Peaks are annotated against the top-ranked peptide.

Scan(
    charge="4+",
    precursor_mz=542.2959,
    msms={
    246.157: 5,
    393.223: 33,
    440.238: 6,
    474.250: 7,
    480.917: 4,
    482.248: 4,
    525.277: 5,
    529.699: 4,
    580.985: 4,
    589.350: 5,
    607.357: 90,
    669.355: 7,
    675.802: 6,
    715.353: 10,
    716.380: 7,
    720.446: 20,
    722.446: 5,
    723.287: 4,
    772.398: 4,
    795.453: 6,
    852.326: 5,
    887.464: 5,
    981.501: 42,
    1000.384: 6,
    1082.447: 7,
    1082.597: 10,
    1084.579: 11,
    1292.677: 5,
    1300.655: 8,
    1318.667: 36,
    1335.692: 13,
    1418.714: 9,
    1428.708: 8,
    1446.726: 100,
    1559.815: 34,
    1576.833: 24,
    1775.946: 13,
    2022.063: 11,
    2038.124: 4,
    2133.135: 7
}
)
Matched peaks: 246.16 = y2, 393.22 = y3, 607.36 = y4, 720.45 = y5, 2038.12 = y17, 1318.67 = b13, 1446.73 = b14, 1559.82 = b15, 887.46 = b16^2, 589.35 = y4-H2O, 1300.66 = b13-H2O, 1428.71 = b14-H2O, 715.35 = b14-NH3^2
Proposed peptide: GATYGKPVHHGVNQLK[hydroxyisobutyryl]FAR, 0.40

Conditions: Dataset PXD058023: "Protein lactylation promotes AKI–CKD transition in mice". This one is from Mus musculus. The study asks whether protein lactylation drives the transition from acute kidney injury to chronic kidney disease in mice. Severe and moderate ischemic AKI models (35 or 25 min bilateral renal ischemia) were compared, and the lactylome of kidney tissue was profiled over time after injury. Recorded for this sample: material: kidney. The proteins underwent trypsin digestion. Instrument used: timsTOF Pro. Processing: isotope clusters collapsed and converted to charge 1; other peaks left as measured.